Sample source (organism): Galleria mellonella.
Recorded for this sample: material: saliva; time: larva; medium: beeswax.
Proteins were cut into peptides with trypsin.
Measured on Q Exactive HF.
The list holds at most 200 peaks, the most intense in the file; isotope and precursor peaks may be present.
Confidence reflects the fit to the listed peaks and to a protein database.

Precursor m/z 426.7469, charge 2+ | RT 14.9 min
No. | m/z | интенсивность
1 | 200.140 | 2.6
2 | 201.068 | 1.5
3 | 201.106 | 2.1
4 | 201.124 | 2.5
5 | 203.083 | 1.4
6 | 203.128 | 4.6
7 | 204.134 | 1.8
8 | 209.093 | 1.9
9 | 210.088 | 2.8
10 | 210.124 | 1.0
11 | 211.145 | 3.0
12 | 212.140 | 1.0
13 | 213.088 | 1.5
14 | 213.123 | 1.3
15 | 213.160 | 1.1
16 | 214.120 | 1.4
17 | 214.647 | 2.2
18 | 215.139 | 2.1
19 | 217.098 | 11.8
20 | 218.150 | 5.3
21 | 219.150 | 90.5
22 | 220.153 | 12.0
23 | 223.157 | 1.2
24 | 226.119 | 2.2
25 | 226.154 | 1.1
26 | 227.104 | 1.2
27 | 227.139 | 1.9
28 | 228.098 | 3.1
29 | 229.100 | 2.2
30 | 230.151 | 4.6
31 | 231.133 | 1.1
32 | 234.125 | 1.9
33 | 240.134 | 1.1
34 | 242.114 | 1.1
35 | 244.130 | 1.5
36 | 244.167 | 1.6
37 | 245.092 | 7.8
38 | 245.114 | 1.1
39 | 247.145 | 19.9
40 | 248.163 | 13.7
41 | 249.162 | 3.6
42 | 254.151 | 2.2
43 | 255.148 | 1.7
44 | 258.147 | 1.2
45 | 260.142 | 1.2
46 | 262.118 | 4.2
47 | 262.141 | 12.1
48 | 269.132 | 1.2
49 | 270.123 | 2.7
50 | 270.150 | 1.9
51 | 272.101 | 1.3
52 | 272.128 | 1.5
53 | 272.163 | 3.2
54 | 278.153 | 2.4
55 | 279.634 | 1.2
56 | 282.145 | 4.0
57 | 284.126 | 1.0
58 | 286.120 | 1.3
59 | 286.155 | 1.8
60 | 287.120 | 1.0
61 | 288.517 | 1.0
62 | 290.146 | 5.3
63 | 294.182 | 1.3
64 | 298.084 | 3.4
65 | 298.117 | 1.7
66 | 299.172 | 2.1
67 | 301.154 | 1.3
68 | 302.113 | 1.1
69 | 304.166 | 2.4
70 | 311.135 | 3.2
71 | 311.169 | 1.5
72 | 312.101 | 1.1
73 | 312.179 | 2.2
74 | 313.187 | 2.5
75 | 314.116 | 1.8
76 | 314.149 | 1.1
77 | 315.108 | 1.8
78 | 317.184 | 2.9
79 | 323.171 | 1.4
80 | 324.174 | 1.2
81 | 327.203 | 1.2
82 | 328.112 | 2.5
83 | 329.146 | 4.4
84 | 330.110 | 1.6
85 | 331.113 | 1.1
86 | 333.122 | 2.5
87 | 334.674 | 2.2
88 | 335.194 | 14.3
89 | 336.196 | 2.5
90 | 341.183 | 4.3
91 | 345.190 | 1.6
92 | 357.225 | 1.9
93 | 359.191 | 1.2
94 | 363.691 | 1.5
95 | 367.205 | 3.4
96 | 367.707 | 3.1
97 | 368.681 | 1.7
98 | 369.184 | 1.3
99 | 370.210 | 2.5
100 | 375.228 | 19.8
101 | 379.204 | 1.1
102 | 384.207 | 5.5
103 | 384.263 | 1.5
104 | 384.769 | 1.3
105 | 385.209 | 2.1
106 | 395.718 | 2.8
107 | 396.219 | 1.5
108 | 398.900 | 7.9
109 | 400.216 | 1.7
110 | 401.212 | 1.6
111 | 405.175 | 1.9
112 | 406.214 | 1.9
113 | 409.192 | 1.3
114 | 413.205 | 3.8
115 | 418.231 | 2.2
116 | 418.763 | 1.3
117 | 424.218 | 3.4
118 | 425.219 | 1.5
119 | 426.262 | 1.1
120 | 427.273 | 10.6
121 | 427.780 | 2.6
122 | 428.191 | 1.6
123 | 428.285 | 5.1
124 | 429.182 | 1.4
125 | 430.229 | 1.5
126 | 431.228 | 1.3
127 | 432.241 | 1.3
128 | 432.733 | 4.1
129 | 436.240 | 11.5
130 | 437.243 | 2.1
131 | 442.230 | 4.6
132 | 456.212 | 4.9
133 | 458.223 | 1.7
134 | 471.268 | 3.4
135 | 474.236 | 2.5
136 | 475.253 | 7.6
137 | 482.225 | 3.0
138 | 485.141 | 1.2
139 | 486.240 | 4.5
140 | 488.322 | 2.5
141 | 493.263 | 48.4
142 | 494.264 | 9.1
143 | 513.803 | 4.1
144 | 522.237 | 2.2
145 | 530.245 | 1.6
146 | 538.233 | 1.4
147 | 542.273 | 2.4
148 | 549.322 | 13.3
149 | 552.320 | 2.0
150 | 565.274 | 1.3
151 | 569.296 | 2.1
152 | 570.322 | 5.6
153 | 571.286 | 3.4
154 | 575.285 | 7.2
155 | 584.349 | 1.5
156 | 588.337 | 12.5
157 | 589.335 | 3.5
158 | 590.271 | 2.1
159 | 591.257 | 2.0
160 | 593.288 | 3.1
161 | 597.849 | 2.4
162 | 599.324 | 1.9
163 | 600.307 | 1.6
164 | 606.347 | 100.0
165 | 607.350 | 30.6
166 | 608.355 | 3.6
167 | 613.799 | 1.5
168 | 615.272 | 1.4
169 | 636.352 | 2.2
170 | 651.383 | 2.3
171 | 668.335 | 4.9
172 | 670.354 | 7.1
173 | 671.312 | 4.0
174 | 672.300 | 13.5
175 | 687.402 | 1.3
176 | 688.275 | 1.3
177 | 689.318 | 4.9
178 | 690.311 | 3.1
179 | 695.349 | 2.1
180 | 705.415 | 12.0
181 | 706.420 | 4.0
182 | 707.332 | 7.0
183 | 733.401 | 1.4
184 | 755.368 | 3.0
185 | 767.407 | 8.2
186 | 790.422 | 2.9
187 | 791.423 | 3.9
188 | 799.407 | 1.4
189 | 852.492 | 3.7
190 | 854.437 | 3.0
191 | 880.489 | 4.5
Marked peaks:
- y2 +TK, 248.163
- y3 +S, 335.194
- y4 +T, 436.240
- y5 +G, 493.263
- y6 +I, 606.347
- y7 +V, 705.415
- b2 +FV, 247.145
- y2-H2O, 230.151
- y2-NH3, 231.133
- y3-H2O, 317.184
- y5-H2O, 475.253
- y6-H2O, 588.337
- y7-H2O, 687.402
- a2, 219.150
- precursor-NH3^2, 418.231
- int VI, 213.160
- int IGT-H2O, 254.151
- int IGT, 272.163
- int IGTS, 359.191
- a2+i, 220.153
- y3+i, 336.196
- y4+i, 437.243
- y5+i, 494.264
- y6-H2O+i, 589.335
- y6+i, 607.350
- y6+2i, 608.355
- y7+i, 706.420
Leading candidate: FVIGTSTK (99%)
Modified residues: none
Formula: C39H65N9O12
Mass error: +4.7 ppm
Share of listed intensity explained: 47%
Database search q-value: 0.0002
Precursor neutral mass: 851.479 Da
Order not fixed by the main ion series: T7-K8